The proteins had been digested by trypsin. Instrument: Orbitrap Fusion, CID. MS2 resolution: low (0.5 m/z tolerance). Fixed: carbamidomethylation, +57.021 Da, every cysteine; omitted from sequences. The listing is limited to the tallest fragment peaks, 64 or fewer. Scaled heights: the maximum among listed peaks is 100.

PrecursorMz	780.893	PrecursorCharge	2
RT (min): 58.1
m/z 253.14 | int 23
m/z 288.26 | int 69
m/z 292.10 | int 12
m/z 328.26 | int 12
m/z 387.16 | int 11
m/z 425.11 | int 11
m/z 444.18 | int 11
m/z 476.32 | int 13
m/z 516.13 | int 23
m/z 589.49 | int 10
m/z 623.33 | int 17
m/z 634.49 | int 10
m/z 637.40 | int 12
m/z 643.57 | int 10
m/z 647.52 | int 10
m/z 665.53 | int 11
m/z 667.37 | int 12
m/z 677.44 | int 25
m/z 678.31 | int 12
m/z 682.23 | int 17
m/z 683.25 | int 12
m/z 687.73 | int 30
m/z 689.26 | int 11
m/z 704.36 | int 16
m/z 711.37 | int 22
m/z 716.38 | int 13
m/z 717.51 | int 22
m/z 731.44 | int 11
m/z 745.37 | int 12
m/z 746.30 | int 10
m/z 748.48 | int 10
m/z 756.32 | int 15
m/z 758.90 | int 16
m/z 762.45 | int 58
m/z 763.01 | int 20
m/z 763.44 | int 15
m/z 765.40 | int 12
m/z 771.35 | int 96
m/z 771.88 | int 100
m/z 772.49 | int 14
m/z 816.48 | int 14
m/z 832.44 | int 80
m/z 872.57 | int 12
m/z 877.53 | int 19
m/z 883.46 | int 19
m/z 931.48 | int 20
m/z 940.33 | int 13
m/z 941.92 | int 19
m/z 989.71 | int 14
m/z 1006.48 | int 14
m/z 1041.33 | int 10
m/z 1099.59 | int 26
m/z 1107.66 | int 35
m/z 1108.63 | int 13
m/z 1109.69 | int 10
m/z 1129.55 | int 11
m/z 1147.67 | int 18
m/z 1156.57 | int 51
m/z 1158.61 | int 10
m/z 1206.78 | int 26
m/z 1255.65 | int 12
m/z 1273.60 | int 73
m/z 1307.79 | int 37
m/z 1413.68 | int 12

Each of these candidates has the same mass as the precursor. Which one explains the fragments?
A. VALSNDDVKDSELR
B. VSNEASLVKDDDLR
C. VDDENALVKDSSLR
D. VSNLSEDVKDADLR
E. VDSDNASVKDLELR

Candidate D. In terms of matched b and y ions, the counts are 4 for A, 6 for B, 5 for C, 12 for D and 7 for E.

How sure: near certain, 99%
Peak identities: 288.26: y2, 589.49: y5, 717.51: y6, 816.48: y7, 931.48: y8, 1147.67: y10, 731.44: y13^2, 745.37: b7, 1158.61: b11, 1273.60: b12, 1129.55: y10-H2O, 1255.65: b12-H2O, 771.88: parent-H2O^2